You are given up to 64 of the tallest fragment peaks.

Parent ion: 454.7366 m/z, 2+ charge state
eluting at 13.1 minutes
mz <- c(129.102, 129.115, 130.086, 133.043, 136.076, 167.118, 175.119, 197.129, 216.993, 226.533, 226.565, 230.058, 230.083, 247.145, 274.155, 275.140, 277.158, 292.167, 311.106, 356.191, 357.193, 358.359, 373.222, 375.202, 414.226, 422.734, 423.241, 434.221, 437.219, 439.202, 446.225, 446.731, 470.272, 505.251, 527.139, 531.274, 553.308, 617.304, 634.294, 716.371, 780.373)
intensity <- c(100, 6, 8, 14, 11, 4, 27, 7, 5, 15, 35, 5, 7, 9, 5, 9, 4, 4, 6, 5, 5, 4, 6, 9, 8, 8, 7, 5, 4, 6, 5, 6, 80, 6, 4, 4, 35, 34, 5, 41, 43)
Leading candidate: KYM(ox)PPTR (confidence 0.99)
Mods: oxidation on M3
Chemical formula: C40H65N11O11S
Calculated monoisotopic mass: 907.4586 Da
Mass error: +0.1 ppm
Matched intensity: 54%
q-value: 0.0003
Taxon: Fervidobacterium changbaicum
Cleavage: one end was not made by the enzyme
Residues whose order the peaks leave open: P5-T6
Interpreted peaks: Imm-R = 129.115 | Imm-Y = 136.076 | y1 = 175.119 | b2-H2O = 274.155 | b2-NH3 = 275.140 | b2 = 292.167 | y3-NH3 = 356.191 | y3 = 373.222 | b3-CH4SO = 375.202 | b3 = 439.202 | p-NH3^2 = 446.225 | p-NH3^2 M+1 = 446.731 | y4 = 470.272 | y5-CH4SO = 553.308 | y5 = 617.304 | y6-CH4SO = 716.371 | y6 = 780.373

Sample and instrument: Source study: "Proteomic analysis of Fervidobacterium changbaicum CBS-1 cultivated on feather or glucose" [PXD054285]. Origin (species): Fervidobacterium changbaicum. Proteins were cut into peptides with trypsin. The data come from Orbitrap Exploris 480.